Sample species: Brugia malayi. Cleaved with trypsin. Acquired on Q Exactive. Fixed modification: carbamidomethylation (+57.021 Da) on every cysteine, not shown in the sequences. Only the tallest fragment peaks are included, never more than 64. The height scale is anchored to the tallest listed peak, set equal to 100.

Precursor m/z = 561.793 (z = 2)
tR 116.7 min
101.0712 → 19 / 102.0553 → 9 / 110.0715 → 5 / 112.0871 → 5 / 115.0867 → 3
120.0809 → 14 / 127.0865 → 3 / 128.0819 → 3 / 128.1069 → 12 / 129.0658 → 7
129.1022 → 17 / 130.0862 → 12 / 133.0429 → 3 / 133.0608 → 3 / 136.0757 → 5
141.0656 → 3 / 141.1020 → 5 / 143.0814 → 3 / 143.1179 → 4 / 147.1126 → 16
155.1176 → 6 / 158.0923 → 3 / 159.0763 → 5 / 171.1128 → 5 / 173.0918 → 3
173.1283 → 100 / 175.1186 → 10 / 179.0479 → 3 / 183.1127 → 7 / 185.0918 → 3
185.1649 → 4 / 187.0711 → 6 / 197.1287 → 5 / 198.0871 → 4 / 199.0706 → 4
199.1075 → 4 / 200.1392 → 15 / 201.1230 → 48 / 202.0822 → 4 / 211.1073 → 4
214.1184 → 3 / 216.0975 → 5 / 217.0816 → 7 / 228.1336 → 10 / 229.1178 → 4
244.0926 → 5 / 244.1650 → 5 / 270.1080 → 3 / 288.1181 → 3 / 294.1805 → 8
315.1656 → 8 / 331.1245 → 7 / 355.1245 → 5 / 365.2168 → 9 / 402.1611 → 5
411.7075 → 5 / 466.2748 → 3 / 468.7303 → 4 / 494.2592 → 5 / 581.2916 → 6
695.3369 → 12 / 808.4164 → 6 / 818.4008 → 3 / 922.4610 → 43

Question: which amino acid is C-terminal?
Residue: lysine (K).

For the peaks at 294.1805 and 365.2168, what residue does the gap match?
Peak-to-peak difference 71.0363; matches alanine (A), residue mass 71.0371.

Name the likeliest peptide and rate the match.
TVNINSEAFK - confident

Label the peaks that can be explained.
{"147.1126": "y1", "294.1805": "y2", "365.2168": "y3", "494.2592": "y4", "581.2916": "y5", "695.3369": "y6", "808.4164": "y7", "922.4610": "y8", "201.1230": "b2", "315.1656": "b3", "129.1022": "y1-18", "130.0862": "y1-17", "183.1127": "b2-18", "173.1283": "a2", "199.0706": "internal SE-18", "200.1392": "internal NI-28", "202.0822": "internal NS", "214.1184": "internal VN", "217.0816": "internal SE", "228.1336": "internal NI", "270.1080": "internal SEA-18", "288.1181": "internal SEA", "331.1245": "internal NSE", "402.1611": "internal NSEA", "102.0553": "Imm-E", "120.0809": "Imm-F"}